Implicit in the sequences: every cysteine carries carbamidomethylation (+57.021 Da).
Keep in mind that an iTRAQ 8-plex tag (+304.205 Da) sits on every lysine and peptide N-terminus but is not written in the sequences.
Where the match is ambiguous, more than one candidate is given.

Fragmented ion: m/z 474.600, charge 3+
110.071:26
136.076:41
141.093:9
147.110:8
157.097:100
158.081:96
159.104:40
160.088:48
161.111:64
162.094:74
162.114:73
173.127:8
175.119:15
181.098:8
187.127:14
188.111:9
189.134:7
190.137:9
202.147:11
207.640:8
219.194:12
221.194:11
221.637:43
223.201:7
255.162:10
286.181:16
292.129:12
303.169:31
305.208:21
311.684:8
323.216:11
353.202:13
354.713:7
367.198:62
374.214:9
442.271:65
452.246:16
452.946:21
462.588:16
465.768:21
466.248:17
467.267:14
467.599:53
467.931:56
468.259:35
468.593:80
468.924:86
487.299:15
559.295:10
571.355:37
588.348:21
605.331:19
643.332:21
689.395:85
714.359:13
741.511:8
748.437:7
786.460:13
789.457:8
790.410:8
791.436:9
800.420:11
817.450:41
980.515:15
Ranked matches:
- HYQTTLQAR (0.99)
Modified residues: only the fixed ones
Chemical formula: C55[13C]7H100N19[15N]O18
Theoretical neutral mass: 1420.7730 Da
Matched intensity: 38%
Bond coverage: 7 of 8
From protein: RING-type E3 ubiquitin transferase (PTTT1_LOCUS16808, A0A8J9X2W9)
Peak annotations:
m/z 468.924: prec-NH3 3+
m/z 689.395: y6
m/z 468.593: prec-H2O 3+
m/z 442.271: b1
m/z 367.198: b3 2+
m/z 221.637: b1 2+
m/z 817.450: y7
m/z 136.076: immonium Y
m/z 303.169: b2 2+
m/z 110.071: immonium H
m/z 588.348: y5
m/z 605.331: b2
m/z 980.515: y8
m/z 175.119: y1
m/z 487.299: y4
m/z 800.420: y7-NH3
m/z 374.214: y3

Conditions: Taxon: Phaeodactylum tricornutum. Experimental condition: material: cells. The peptides result from digestion with trypsin. Acquired on LTQ Orbitrap Velos.